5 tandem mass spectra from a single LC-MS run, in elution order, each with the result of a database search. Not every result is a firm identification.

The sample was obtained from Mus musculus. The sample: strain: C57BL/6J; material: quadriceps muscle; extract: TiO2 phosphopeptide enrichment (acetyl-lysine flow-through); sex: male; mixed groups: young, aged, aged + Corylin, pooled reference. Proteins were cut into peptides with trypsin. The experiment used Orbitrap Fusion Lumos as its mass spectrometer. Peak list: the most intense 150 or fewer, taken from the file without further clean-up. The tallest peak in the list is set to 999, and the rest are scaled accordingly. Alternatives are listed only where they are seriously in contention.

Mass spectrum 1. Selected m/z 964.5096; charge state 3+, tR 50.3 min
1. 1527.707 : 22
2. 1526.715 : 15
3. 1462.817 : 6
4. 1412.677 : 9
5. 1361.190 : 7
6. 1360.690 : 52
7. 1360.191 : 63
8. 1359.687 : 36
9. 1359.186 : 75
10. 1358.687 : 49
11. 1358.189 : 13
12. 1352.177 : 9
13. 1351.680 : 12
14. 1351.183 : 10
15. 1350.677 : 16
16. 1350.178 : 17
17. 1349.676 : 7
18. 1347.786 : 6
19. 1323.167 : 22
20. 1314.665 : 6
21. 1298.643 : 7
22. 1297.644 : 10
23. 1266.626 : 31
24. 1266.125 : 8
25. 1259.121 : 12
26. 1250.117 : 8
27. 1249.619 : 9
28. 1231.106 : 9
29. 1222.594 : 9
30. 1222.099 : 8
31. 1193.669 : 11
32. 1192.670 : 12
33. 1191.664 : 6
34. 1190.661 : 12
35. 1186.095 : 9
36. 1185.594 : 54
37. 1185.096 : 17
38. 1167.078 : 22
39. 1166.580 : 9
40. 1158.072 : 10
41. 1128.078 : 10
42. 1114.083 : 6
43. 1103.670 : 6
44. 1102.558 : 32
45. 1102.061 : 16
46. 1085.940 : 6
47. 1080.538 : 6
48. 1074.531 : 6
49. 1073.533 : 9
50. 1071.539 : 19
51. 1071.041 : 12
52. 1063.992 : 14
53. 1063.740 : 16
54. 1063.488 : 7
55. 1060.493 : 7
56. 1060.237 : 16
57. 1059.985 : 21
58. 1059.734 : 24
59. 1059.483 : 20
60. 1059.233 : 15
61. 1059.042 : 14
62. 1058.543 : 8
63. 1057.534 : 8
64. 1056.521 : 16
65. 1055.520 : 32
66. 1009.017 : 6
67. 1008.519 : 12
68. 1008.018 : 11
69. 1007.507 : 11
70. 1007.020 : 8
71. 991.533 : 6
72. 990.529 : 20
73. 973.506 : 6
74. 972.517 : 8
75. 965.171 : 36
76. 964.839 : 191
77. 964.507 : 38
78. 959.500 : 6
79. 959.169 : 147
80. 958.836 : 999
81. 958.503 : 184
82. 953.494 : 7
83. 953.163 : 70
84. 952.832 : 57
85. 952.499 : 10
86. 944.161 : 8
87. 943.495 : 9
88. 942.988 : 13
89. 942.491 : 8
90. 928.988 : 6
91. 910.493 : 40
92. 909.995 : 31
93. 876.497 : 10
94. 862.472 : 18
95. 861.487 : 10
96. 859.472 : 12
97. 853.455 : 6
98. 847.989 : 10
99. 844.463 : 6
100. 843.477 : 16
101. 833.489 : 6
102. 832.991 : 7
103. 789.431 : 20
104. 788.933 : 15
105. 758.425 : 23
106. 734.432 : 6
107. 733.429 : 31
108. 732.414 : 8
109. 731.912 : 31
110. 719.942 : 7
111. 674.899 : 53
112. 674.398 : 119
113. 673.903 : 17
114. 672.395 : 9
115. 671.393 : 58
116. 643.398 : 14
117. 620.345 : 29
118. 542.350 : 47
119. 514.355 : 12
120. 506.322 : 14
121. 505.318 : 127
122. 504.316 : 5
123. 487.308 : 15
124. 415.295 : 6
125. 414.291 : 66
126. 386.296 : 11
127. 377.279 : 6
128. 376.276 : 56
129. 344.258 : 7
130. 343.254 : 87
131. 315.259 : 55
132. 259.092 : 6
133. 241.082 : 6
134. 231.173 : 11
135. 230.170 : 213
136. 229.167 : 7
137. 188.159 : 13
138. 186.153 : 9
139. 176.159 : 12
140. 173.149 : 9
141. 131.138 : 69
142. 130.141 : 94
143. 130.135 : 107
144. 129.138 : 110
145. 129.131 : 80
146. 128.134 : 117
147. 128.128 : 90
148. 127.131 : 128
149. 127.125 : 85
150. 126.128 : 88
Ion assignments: y1 +K(tmt) = 376.276; y2 +E = 505.318; y3 +D = 620.345; y4 +L = 733.429; y5 +Q = 861.487; y7²⁺ +K(tmt)Q = 673.903; b1 +(tmt)-L = 343.254; b2 +A = 414.291; b3 +Q = 542.350; b4 +E = 671.393; b5 +S = 758.425; b6 +T = 859.472; y2-H2O = 487.308; y5-H2O = 843.477; y12-H2O²⁺ = 942.491; y14-H2O²⁺ = 1058.543; y15-H2O²⁺ = 1102.061; y16-H2O²⁺ = 1166.580; y18-H2O²⁺ = 1266.125; b15-H2O²⁺ = 1071.041; b17-H2O²⁺ = 1185.096; b18-H2O²⁺ = 1249.619; a1 = 315.259; a2 = 386.296; a3 = 514.355; a4 = 643.398; parent-H2O³⁺ = 958.503; parent³⁺ = 964.507; whole tag = 230.170; tag reporter = 126.128; tag reporter = 127.125; tag reporter = 127.131; tag reporter = 128.128; tag reporter = 128.134; tag reporter = 129.131; tag reporter = 129.138; tag reporter = 130.135; tag reporter = 130.141; tag reporter = 131.138; whole tag+i = 231.173; b1+i = 344.258; y1+i = 377.279; b2+i = 415.295; y2+i = 506.322; b4+i = 672.395; y4+i = 734.432; y12-H2O²⁺+i = 942.988; y12-H2O²⁺+2i = 943.495; y14-H2O²⁺+i = 1059.042; b15-H2O²⁺+i = 1071.539; y15-H2O²⁺+i = 1102.558; y16-H2O²⁺+i = 1167.078; b18-H2O²⁺+i = 1250.117
Potential peptides:
- (tmt)-LAQESTMDVEN(-nh3)DK(tmt)QQLDEK(tmt) (low)
- (tmt)-LAQESTMDVENDK(tmt)Q(-nh3)QLDEK(tmt) (very low)
The doubt is over which residue is modified.
Precursor neutral mass: 2890.507 Da

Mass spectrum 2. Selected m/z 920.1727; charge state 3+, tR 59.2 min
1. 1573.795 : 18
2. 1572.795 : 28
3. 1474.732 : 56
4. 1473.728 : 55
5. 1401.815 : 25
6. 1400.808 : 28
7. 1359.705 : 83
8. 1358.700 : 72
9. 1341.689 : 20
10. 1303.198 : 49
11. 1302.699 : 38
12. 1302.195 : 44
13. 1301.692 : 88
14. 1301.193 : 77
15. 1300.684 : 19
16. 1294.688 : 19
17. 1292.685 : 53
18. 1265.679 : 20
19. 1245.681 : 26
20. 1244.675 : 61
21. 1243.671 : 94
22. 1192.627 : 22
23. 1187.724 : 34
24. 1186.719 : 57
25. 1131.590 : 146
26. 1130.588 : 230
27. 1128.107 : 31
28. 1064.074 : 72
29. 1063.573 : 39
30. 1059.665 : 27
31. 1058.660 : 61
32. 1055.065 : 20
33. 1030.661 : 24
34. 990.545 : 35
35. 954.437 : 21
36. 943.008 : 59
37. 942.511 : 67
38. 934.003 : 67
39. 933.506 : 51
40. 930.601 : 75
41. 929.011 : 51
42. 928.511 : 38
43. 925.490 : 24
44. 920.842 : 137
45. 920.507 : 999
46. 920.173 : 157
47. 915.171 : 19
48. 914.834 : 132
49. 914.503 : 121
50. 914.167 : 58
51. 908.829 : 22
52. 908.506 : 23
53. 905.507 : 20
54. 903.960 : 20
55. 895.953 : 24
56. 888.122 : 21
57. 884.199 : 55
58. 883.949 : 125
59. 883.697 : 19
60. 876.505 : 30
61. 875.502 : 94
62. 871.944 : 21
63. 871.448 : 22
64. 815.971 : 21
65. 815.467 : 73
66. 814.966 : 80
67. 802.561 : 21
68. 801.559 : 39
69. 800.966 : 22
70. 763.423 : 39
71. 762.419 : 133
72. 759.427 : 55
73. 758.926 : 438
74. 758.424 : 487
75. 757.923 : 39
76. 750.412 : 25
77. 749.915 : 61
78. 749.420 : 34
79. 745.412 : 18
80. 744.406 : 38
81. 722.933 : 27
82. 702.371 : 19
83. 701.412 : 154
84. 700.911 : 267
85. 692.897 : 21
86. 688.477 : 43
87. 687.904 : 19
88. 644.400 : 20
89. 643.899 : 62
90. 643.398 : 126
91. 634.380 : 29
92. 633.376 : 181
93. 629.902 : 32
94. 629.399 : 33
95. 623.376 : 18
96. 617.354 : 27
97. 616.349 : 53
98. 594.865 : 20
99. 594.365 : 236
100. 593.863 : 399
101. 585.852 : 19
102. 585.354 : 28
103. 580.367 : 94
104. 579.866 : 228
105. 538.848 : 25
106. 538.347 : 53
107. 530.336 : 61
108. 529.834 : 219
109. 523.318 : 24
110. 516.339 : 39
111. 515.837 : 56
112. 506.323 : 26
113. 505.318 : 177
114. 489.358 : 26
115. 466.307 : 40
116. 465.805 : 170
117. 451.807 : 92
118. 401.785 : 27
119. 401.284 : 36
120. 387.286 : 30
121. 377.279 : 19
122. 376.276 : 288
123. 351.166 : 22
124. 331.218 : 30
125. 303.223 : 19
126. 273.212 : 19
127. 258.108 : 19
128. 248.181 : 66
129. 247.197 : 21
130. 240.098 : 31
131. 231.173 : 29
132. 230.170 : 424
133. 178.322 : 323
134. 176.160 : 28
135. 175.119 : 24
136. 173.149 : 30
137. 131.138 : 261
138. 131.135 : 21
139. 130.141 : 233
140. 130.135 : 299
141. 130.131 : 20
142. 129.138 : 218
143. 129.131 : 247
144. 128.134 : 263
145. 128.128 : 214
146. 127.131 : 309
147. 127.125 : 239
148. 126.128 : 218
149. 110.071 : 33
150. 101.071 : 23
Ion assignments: y1 +K(tmt) = 376.276; y2 +E = 505.318; y3 +Q = 633.376; y4 +E = 762.419; y5 +L = 875.502; y8 +EGS(-h2o) = 1130.588; y9 +L = 1243.671; y10 +D = 1358.700; y11 +D = 1473.728; y12 +V = 1572.795; b1 +(tmt)-T = 331.218; b2 +K(tmt) = 688.477; b3 +L = 801.559; b3²⁺ = 401.284; b4 +E = 930.601; b4²⁺ = 465.805; b5 +Q = 1058.660; b5²⁺ = 529.834; b6 +Q = 1186.719; b6²⁺ = 593.863; b7²⁺ +V = 643.398; b8 +D = 1400.808; b8²⁺ = 700.911; b9²⁺ +D = 758.424; b10²⁺ +L = 814.966; b13²⁺ +EGS(-h2o) = 942.511; b15²⁺ +LE = 1063.573; y3-NH3 = 616.349; y4-H2O = 744.406; b6-NH3²⁺ = 585.354; b9-H2O²⁺ = 749.420; b9-NH3²⁺ = 749.915; b13-H2O²⁺ = 933.506; b13-NH3²⁺ = 934.003; b14-NH3²⁺ = 990.545; b15-NH3²⁺ = 1055.065; a1 = 303.223; a5 = 1030.661; parent-H2O³⁺ = 914.167; parent-NH3³⁺ = 914.503; parent³⁺ = 920.173; internal-EQ-H2O = 240.098; internal-EQ = 258.108; imm Q = 101.071; whole tag = 230.170; tag reporter = 126.128; tag reporter = 127.125; tag reporter = 127.131; tag reporter = 128.128; tag reporter = 128.134; tag reporter = 129.131; tag reporter = 129.138; tag reporter = 130.131; tag reporter = 130.135; tag reporter = 130.141; tag reporter = 131.135; tag reporter = 131.138; whole tag+i = 231.173; y1+i = 377.279; b3²⁺+i = 401.785; b4²⁺+i = 466.307; y2+i = 506.323; b5²⁺+i = 530.336; b6-NH3²⁺+i = 585.852; b6²⁺+i = 594.365; b6²⁺+2i = 594.865; y3-NH3+i = 617.354; y3+i = 634.380; b7²⁺+i = 643.899; b7²⁺+2i = 644.400; b8²⁺+i = 701.412; y4-H2O+i = 745.412; b9-NH3²⁺+i = 750.412; b9²⁺+i = 758.926; b9²⁺+2i = 759.427; y4+i = 763.423; b3+i = 802.561; b10²⁺+i = 815.467; b10²⁺+2i = 815.971; y5+i = 876.505; parent-NH3³⁺+i = 914.834; parent-NH3³⁺+2i = 915.171; b13²⁺+i = 943.008; b5+i = 1059.665; b15²⁺+i = 1064.074; y8+i = 1131.590; b6+i = 1187.724; y9+i = 1244.675; y9+2i = 1245.681; y10+i = 1359.705; b8+i = 1401.815; y11+i = 1474.732; y12+i = 1573.795
Potential peptides:
- (tmt)-TK(tmt)LEQQVDDLEGS(-h2o)LEQEK(tmt) (moderate)
- (tmt)-TK(tmt)LEQQVDDLE(-h2o)GSLEQEK(tmt) (very low)
The doubt is over which residue is modified.
Precursor neutral mass: 2757.496 Da

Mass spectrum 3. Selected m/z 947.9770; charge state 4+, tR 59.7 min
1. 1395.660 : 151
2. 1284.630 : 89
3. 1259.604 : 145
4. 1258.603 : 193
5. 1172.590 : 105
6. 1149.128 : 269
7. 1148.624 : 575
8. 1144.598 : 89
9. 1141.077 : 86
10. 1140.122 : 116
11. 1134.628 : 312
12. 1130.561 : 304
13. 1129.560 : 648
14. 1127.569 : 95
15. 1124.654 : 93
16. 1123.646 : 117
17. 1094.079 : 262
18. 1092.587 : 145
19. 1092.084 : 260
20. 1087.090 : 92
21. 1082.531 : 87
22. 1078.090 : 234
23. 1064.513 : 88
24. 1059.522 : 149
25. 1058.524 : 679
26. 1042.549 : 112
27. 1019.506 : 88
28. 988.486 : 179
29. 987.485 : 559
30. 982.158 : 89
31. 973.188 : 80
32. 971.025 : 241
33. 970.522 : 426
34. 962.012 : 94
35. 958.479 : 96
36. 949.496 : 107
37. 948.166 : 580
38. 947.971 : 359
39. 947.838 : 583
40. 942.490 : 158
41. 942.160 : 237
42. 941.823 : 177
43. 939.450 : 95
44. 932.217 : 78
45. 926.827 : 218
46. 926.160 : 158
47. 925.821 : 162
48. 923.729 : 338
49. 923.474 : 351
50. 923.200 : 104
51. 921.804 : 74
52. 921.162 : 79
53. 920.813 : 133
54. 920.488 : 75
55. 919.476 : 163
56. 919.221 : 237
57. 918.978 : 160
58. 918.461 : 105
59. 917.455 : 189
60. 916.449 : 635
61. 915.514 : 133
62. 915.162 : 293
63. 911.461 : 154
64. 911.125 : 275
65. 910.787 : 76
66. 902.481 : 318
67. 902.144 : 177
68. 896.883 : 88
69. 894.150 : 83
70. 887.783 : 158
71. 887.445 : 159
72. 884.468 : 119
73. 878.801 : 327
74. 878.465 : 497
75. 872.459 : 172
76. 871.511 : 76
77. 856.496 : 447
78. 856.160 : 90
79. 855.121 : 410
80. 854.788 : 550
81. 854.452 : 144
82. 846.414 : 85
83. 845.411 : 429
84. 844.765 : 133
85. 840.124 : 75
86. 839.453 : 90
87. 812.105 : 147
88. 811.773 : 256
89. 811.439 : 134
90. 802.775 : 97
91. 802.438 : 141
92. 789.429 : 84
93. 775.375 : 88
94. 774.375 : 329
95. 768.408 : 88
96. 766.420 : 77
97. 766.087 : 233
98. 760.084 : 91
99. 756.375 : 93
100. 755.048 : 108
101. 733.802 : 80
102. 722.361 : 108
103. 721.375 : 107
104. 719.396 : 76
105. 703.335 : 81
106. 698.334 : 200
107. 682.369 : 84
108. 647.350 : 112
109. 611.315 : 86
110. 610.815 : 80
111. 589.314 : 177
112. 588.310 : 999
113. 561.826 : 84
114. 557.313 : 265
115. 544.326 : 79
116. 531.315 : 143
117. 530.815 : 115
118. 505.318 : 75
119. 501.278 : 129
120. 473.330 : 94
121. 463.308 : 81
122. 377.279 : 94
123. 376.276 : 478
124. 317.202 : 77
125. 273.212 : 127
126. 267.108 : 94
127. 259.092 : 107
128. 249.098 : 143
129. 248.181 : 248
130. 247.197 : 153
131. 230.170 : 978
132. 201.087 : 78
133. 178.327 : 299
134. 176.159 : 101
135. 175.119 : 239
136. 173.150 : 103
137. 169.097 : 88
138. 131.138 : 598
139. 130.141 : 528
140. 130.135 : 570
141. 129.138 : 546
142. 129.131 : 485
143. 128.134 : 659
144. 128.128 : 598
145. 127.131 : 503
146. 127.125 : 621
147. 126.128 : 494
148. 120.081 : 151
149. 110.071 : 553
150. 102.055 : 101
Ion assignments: y1 +R = 175.119; y5 = 501.278; y6 +S = 588.310; y7 +D = 703.335; y8 +A = 774.375; y9 +A = 845.411; y10 +A = 916.449; y11 +A = 987.485; y12 +A = 1058.524; y13 +A = 1129.560; y14 +E = 1258.603; y15 +H = 1395.660; y15²⁺ = 698.334; b1 +(tmt)-S = 317.202; b13²⁺ = 854.452; b16²⁺ +QSN(deam) = 1019.506; b19²⁺ +GSV = 1141.077; b22³⁺ +LHE = 887.445; b23³⁺ +A = 911.125; b25³⁺ +AA = 958.479; b26³⁺ +A = 982.158; b16-H3PO4²⁺ = 970.522; b18-H3PO4²⁺ = 1042.549; b18-H2O²⁺ = 1082.531; b19-H3PO4²⁺ = 1092.084; b20-H3PO4²⁺ = 1148.624; parent-H3PO4⁴⁺ = 923.474; parent⁴⁺ = 947.971; internal-PA = 169.097; internal-EA = 201.087; internal-HE-H2O = 249.098; internal-HE = 267.108; imm E = 102.055; imm H = 110.071; whole tag = 230.170; tag reporter = 126.128; tag reporter = 127.125; tag reporter = 127.131; tag reporter = 128.128; tag reporter = 128.134; tag reporter = 129.131; tag reporter = 129.138; tag reporter = 130.135; tag reporter = 130.141; tag reporter = 131.138; y6+i = 589.314; y8+i = 775.375; y9+i = 846.414; b22³⁺+i = 887.783; b23³⁺+i = 911.461; y10+i = 917.455; y10+2i = 918.461; parent-H3PO4⁴⁺+i = 923.729; b16-H3PO4²⁺+i = 971.025; y11+i = 988.486; y12+i = 1059.522; b19-H3PO4²⁺+i = 1092.587; y13+i = 1130.561; b20-H3PO4²⁺+i = 1149.128; y14+i = 1259.604
Potential peptides:
- (tmt)-SPLRTSLAS(ph)LRSEQSN(deam)GSVLHEAAAAAADSPAGTR (moderate)
Precursor neutral mass: 3787.879 Da

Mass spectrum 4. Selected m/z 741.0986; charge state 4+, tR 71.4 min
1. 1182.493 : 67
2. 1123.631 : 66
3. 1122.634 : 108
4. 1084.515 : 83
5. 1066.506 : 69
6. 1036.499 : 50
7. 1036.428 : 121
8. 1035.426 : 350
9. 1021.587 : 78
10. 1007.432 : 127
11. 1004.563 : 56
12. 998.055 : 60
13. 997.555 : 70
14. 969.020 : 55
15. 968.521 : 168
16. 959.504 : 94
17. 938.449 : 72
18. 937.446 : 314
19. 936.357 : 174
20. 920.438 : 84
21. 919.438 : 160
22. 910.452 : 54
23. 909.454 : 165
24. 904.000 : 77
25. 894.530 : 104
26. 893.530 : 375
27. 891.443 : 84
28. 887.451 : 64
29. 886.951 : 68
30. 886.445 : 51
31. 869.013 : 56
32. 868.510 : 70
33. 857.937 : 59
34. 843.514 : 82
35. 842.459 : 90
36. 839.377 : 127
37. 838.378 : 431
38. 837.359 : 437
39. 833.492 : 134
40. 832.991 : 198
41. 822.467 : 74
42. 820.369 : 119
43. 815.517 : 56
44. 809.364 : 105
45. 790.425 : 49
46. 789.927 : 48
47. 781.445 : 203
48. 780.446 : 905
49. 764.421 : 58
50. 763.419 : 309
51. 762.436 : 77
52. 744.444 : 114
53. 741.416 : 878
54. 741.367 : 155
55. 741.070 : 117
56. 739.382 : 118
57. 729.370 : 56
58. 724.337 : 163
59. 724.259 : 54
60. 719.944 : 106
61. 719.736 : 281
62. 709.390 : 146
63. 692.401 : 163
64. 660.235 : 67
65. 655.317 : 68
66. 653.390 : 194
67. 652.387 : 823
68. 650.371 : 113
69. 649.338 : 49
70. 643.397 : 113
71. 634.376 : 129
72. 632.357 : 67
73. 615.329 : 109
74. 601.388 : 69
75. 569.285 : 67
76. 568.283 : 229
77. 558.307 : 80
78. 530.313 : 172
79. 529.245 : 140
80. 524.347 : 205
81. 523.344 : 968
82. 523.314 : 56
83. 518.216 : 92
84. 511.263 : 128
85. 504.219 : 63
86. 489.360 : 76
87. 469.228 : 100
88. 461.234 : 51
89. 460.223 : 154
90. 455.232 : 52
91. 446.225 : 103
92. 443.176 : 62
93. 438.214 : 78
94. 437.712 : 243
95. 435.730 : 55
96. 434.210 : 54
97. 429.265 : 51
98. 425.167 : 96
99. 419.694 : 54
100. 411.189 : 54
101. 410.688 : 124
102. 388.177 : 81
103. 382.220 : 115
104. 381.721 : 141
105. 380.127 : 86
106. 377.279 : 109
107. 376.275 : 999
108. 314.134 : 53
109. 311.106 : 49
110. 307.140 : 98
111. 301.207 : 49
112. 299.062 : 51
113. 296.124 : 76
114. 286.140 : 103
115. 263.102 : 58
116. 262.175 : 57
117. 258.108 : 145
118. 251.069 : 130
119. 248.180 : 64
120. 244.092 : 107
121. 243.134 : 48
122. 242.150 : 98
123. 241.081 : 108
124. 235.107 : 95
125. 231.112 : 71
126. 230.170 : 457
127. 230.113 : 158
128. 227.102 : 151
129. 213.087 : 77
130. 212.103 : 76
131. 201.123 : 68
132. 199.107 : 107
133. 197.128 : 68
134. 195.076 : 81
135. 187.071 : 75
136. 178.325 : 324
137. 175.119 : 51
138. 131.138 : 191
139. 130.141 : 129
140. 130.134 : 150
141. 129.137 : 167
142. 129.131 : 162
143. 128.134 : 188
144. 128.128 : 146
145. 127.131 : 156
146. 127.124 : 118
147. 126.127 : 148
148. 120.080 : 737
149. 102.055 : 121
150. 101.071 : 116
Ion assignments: y1 +K(tmt) = 376.275; y2 +F = 523.344; y2²⁺ = 262.175; y3 +E = 652.387; y4 +Q = 780.446; y5 +I = 893.530; y6 +Q = 1021.587; y7 +T = 1122.634; b1 +(tmt)-A = 301.207; b3 +GA = 429.265; b4 +E = 558.307; b5 +G = 615.329; y3-H2O = 634.376; y4-H2O = 762.436; y4-NH3 = 763.419; y4-H2O²⁺ = 381.721; y6-NH3 = 1004.563; a4 = 530.313; internal-GAE = 258.108; imm Q = 101.071; imm E = 102.055; imm F = 120.080; whole tag = 230.170; tag reporter = 126.127; tag reporter = 127.124; tag reporter = 127.131; tag reporter = 128.128; tag reporter = 128.134; tag reporter = 129.131; tag reporter = 129.137; tag reporter = 130.134; tag reporter = 130.141; tag reporter = 131.138; y1+i = 377.279; y4-H2O²⁺+i = 382.220; y2+i = 524.347; y3+i = 653.390; y4-NH3+i = 764.421; y4+i = 781.445; y5+i = 894.530; y7+i = 1123.631
Potential peptides:
- (tmt)-AGAEGS(ph)SN(deam)VFSMFDQTQIQEFK(tmt) at M+1 (low)
- (tmt)-AGAEGS(ph)SNVFSMFDQTQIQEFK(tmt) at M+2 (very low)
- (tmt)-AGAEGSS(ph)NVFSMFDQTQIQEFK(tmt) at M+2 (very low)
- (tmt)-AGAEGS(ph)SNVFSMFDQ(deam)TQIQEFK(tmt) at M+1 (very low)
Precursor neutral mass: 2960.365 Da (M+1 peak)

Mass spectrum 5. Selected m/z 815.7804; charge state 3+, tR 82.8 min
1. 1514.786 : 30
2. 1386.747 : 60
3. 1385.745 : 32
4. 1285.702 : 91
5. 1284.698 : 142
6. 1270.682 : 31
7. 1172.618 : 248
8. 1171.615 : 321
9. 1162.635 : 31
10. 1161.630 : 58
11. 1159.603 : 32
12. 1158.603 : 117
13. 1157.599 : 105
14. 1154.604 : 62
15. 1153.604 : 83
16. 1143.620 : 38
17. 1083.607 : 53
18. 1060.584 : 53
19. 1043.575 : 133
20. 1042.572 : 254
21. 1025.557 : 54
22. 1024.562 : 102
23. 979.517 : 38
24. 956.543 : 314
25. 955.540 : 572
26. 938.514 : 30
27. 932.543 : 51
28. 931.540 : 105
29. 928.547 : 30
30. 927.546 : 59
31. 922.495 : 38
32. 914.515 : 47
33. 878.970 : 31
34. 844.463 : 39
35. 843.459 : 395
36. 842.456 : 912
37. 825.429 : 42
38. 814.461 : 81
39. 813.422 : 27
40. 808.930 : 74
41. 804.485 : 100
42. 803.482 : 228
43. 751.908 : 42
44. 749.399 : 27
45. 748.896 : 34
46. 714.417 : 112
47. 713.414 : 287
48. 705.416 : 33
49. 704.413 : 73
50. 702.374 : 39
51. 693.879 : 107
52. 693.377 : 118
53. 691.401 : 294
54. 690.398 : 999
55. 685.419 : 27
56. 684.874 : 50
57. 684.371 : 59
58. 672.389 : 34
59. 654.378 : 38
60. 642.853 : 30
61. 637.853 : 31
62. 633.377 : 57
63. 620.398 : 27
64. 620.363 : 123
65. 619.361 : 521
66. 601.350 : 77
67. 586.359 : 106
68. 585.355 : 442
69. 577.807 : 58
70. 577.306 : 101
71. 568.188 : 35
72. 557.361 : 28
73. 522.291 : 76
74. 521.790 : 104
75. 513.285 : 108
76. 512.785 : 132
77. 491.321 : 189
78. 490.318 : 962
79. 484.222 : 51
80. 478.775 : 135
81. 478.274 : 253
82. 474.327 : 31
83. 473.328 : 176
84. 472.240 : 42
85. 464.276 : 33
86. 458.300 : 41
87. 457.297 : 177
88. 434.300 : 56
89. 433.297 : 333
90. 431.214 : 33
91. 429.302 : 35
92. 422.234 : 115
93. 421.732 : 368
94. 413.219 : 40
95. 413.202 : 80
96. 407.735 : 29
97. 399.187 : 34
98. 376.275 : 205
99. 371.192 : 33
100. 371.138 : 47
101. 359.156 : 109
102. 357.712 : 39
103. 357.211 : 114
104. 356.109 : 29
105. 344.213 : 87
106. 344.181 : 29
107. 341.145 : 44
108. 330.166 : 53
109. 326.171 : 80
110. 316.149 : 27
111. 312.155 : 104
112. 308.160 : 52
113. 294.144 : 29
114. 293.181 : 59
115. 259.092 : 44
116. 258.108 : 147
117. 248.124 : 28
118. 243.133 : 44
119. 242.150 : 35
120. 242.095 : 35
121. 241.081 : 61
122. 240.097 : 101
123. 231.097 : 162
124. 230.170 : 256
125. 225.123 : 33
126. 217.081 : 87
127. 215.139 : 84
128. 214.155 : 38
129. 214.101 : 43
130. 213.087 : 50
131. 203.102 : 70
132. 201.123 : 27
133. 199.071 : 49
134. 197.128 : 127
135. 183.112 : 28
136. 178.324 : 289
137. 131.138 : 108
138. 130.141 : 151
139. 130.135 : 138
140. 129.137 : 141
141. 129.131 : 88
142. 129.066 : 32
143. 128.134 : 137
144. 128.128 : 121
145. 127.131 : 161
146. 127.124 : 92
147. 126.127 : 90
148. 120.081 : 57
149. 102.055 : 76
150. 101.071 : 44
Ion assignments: none
Potential peptides: unidentified
Precursor neutral mass: 2444.319 Da